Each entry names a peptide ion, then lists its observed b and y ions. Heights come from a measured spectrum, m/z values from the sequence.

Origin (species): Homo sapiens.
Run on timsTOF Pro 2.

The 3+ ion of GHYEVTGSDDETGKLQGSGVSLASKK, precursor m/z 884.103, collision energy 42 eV
358.151: 69 [b3]
362.240: 86 [y3]
487.194: 62 [b4]
586.262: 81 [b5]
633.393: 41 [y6]
730.925: 57 [y15++]
744.331: 56 [b7]
789.483: 42 [y8]
831.363: 74 [b8]
859.387: 72 [b16++]
876.515: 19 [y9]
931.414: 100 [b18++]
933.536: 59 [y10]
953.989: 86 [y19++]
982.500: 78 [y20++]
1033.024: 75 [y21++]
1061.417: 11 [b10]
1061.595: 77 [y11]
1082.558: 46 [y22++]
1147.079: 82 [y23++]
1174.679: 8 [y12]
1228.611: 69 [y24++]
1291.507: 18 [b12]
1348.529: 44 [b13]

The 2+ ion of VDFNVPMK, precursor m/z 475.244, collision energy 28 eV
278.153: 27 [y2]
375.206: 64 [y3]
474.274: 45 [y4]
476.214: 30 [b4]
575.282: 43 [b5]
588.317: 57 [y5]
735.386: 28 [y6]
803.376: 37 [b7]
850.413: 100 [y7]

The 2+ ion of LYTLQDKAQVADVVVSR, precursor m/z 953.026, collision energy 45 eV
262.151: 52 [y2]
277.155: 100 [b2]
361.219: 51 [y3]
378.202: 45 [b3]
460.288: 49 [y4]
559.356: 27 [y5]
619.345: 28 [b5]
674.383: 65 [y6]
734.372: 54 [b6]
745.420: 79 [y7]
844.489: 44 [y8]
862.467: 60 [b7]
933.504: 16 [b8]
972.547: 16 [y9]
1043.584: 95 [y10]
1061.563: 52 [b9]
1171.679: 53 [y11]
1286.706: 63 [y12]
1346.695: 39 [b12]
1414.765: 23 [y13]
1544.832: 48 [b14]

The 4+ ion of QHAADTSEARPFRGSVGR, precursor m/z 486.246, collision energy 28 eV
418.241: 70 [y4]
438.246: 8 [y8++]
456.196: 100 [b9++]
475.262: 36 [y5]
523.226: 72 [b5]
551.815: 69 [y10++]
616.336: 51 [y11++]
624.274: 44 [b6]
803.408: 82 [y15++]
838.927: 55 [y16++]
911.385: 8 [b9]

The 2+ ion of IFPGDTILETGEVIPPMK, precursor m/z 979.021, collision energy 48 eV
375.206: 25 [y3]
472.259: 38 [y4]
530.261: 100 [b5]
744.393: 7 [b7]
813.454: 41 [y7]
857.477: 51 [b8]
870.475: 56 [y8]
986.519: 31 [b9]
1100.566: 28 [y10]
1213.650: 29 [y11]
1372.699: 39 [b13]